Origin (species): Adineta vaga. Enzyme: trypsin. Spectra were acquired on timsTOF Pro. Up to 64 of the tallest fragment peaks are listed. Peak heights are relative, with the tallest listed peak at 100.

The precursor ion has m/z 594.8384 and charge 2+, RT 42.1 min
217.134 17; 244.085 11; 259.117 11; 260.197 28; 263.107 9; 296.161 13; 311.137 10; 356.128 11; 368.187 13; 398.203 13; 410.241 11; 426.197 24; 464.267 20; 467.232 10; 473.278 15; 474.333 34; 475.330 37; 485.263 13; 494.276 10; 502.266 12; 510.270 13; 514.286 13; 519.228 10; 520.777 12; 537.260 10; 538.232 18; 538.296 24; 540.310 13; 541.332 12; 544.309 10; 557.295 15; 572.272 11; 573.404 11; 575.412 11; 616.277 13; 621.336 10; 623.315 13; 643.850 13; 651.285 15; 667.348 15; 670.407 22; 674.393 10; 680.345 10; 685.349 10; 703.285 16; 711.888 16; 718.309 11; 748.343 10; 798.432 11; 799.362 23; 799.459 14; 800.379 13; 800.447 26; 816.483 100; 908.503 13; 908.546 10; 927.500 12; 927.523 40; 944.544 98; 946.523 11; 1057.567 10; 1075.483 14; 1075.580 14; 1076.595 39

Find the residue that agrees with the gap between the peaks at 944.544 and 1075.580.
The gap amounts to 131.036; the matching residue is methionine (M) at residue mass 131.040.

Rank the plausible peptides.
1. IMQENVTLIK | almost certain, 99%

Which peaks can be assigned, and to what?
217.13 a_2
260.20 y_2
464.27 y_8-17^2+
474.33 y_4
538.30 y_9^2+
573.40 y_5
616.28 b_5
670.41 y_6-17
799.36 b_7-17
799.46 y_7-17
816.48 y_7
927.52 y_8-17
944.54 y_8
1057.57 y_9-18
1075.58 y_9

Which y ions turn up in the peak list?
y2, y4, y5, y7, y8 and y9.

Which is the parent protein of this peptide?
Uncharacterized protein (EDS130_LOCUS3207, A0A813QJQ3, Adineta ricciae), residues 1121 to 1130; the same sequence is also encoded elsewhere (other genes: 14).

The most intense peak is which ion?
The ion at m/z 816.483 is y_7, corresponding to the last 7 residues (ENVTLIK), charge 1+.